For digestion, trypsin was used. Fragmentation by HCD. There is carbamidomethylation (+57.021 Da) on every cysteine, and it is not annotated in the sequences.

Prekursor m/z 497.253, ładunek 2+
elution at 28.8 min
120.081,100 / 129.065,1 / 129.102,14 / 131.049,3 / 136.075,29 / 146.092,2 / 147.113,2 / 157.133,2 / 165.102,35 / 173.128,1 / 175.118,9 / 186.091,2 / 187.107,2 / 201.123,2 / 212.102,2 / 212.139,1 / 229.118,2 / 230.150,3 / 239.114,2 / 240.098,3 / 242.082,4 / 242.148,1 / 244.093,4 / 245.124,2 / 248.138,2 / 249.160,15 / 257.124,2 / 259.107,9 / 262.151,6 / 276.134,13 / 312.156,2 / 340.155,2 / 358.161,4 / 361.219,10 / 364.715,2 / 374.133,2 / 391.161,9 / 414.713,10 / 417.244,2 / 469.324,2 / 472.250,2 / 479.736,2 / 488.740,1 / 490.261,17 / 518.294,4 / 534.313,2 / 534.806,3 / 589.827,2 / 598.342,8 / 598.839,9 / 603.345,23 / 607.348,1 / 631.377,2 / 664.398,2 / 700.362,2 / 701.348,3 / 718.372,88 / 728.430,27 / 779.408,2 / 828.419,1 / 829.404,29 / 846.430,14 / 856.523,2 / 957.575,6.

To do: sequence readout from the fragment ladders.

Precursor neutral mass is 992.491 Da (m/z 497.253, charge state 2+).

Take water plus a proton (19.018) as the start and read the y series from the C-terminus:
y1 175.118: +156.100 = R
y2 262.151: +87.033 = S
y3 361.219: +99.068 = V
y4 490.261: +129.042 = E
y5 603.345: +113.084 = L/I
y6 718.372: +115.027 = D
y7 846.430: +128.058 = Q
Gap from the last y ion to MH+: 147.07 = F

Stepping through the b ions from the N-terminus, beginning from a proton (1.007):
b2 276.134: +275.127 = a mass that would fit F + Q, or K + M(+15.99)
b3 391.161: +115.027 = D

Peptide match FQDIEVSR; calc. mass 992.493 Da. The mass differences alone cannot distinguish L from I.

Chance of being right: 99%
Fragment ions:
120.081  imm F
175.118  y1
187.107  int VS
201.123  int DI-CO
229.118  int DI
244.093  int QD
245.124  y2-NH3
248.138  a2
259.107  b2-NH3
262.151  y2
276.134  b2
358.161  int DIE
361.219  y3
374.133  b3-NH3
391.161  b3
414.713  y7-H2O++
472.250  y4-H2O
488.740  parent-NH3++
490.261  y4
603.345  y5
700.362  y6-H2O
701.348  y6-NH3
718.372  y6
828.419  y7-H2O
829.404  y7-NH3
846.430  y7
Further peaks fit a co-eluting peptide: YIQQTKPLTLER (3+), giving y3 417.244, y4 518.294, y5 631.377, y6 728.430, y7 856.523, y8 957.575